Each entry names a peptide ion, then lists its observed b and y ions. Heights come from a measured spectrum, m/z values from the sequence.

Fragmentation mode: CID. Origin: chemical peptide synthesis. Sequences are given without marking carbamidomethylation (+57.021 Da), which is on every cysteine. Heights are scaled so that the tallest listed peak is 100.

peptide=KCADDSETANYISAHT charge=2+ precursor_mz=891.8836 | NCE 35
257.124	5	y2
289.133	4	b2
328.162	4	y3
360.170	4	b3
415.194	28	y4
454.177	1	b8^2+
475.197	17	b4
489.238	1	y9^2+
528.278	12	y5
546.717	3	b10^2+
590.224	33	b5
597.275	1	y11^2+
628.248	7	b11^2+
654.789	2	y12^2+
677.256	4	b6
684.790	5	b12^2+
691.341	22	y6
712.302	1	y13^2+
728.306	3	b13^2+
747.821	1	y14^2+
763.825	3	b14^2+
805.384	23	y7
806.299	29	b7
827.836	34	y15^2+
832.354	100	b15^2+
876.421	22	y8
907.346	8	b8
977.469	35	y9
978.383	26	b9
1092.426	19	b10
1106.511	12	y10
1193.543	54	y11
1255.490	21	b11
1308.570	36	y12
1368.574	55	b12
1423.597	13	y13
1455.606	12	b13
1494.634	18	y14
1526.643	66	b14
1654.665	14	y15

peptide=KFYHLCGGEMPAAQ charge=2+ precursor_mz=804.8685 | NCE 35
276.171	1	b2
289.151	1	y3
386.203	20	y4
439.234	2	b3
482.229	1	b8^2+
517.244	7	y5
576.293	5	b4
612.270	6	b10^2+
646.286	2	y6
660.797	3	b11^2+
667.287	3	y12^2+
689.377	9	b5
696.315	25	b12^2+
703.308	4	y7
731.834	100	b13^2+
740.821	6	y13^2+
760.329	7	y8
849.408	5	b6
906.429	2	b7
920.360	5	y9
963.451	1	b8
1033.444	4	y10
1092.493	10	b9
1170.503	4	y11
1223.534	42	b10
1320.586	1	b11
1333.566	1	y12
1391.624	4	b12
1462.661	5	b13
1480.635	1	y13

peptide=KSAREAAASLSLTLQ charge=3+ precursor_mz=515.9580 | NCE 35
147.076	2	y1
216.134	1	b2
222.140	1	b4^2+
260.160	4	y2
287.171	1	b3
322.180	1	b6^2+
361.208	1	y3
393.217	1	b8^2+
436.733	1	b9^2+
443.272	1	b4
474.292	1	y4
493.275	5	b10^2+
536.791	2	b11^2+
561.324	1	y5
572.315	1	b5
593.333	8	b12^2+
630.351	1	y12^2+
643.352	2	b6
643.857	24	b13^2+
665.870	1	y13^2+
674.408	1	y6
700.399	100	b14^2+
709.386	3	y14^2+
714.389	1	b7
761.440	1	y7
785.426	1	b8
832.477	1	y8
872.458	1	b9
903.515	1	y9
974.552	1	y10
985.543	1	b10
1072.575	1	b11
1185.659	1	b12
1259.695	1	y12

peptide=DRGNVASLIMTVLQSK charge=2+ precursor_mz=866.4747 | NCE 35
272.135	2	b2
329.157	2	b3
362.203	6	y3
407.214	1	b8^2+
443.200	2	b4
460.268	1	y8^2+
463.756	5	b9^2+
475.287	17	y4
516.810	1	y9^2+
529.277	2	b10^2+
542.268	5	b5
560.326	1	y10^2+
574.356	11	y5
579.800	6	b11^2+
613.305	9	b6
629.335	2	b12^2+
645.378	1	y12^2+
675.404	17	y6
685.877	2	b13^2+
700.337	8	b7
702.400	1	y13^2+
730.911	15	y14^2+
793.422	8	b15^2+
806.444	26	y7
808.961	100	y15^2+
813.421	24	b8
919.528	11	y8
926.505	41	b9
1032.612	6	y9
1057.546	24	b10
1119.644	8	y10
1158.594	17	b11
1190.681	9	y11
1257.662	37	b12
1289.750	2	y12
1370.746	34	b13
1403.793	1	y13
1460.814	4	y14
1498.805	21	b14
1585.837	6	b15

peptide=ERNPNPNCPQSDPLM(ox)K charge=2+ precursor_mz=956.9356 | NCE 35
286.151	1	b2
294.148	3	y2
400.194	3	b3
407.232	1	y3
466.231	1	y8^2+
497.247	1	b4
504.285	38	y4
540.238	1	b9^2+
603.268	1	y10^2+
604.267	1	b10^2+
611.290	10	b5
619.312	1	y5
651.794	1	y11^2+
705.297	1	b12^2+
706.344	2	y6
708.342	1	b6
757.342	2	y13^2+
810.365	2	b14^2+
814.364	1	y14^2+
822.385	4	b7
883.883	5	b15^2+
892.414	27	y15^2+
931.455	10	y8
982.416	8	b8
1079.469	1	b9
1091.486	2	y9
1205.529	1	y10
1207.527	3	b10
1294.559	3	b11
1302.582	9	y11
1409.586	100	b12
1416.625	1	y12
1506.639	1	b13
1513.677	3	y13
1619.723	4	b14
1627.720	2	y14
1766.758	1	b15